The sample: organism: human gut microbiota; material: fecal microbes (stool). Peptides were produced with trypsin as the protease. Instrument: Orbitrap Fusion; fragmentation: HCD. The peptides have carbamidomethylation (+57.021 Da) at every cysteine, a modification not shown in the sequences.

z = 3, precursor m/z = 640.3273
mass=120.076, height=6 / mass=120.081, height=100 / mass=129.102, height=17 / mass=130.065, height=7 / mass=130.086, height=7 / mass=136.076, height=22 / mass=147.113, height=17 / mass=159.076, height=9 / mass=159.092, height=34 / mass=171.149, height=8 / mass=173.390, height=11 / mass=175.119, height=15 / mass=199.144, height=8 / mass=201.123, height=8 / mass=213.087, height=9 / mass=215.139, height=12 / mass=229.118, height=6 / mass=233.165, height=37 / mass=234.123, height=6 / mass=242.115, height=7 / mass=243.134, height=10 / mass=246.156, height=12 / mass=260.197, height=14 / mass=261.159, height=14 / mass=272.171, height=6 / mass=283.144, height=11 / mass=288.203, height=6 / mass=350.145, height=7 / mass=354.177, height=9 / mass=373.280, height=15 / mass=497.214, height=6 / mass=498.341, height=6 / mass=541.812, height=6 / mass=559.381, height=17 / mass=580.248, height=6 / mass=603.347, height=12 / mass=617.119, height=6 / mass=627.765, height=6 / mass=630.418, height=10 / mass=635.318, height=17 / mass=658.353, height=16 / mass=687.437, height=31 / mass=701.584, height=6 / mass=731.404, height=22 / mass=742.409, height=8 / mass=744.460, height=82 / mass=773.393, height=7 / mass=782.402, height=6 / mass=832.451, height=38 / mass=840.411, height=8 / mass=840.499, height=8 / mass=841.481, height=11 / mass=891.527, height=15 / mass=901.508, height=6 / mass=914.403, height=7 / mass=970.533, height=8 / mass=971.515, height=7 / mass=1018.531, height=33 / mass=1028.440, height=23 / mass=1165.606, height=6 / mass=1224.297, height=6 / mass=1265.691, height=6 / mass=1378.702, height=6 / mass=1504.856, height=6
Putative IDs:
#1 GTTPHDFTGNFGGASVLLK	99%
Modifications: none
Theoretical neutral mass: 1917.9585 Da
Precursor error: +0.8 ppm
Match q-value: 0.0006
Measured neutral mass: 1917.960 Da
Order taken from the database: G1-T2, T3-G9, S15-V16
Fragment annotation:
- 147.113: y1
- 260.197: y2
- 373.280: y3
- 559.381: y5
- 630.418: y6
- 687.437: y7
- 744.460: y8
- 891.527: y9
- 159.076: b2
- 914.403: b9
- 1028.440: b10
- 129.102: y1-H2O
- 130.086: y1-NH3
- 773.393: y15-NH3++
- 242.115: b3-H2O
- 350.145: internal PHD
- 497.214: internal PHDF
- 120.081: F immonium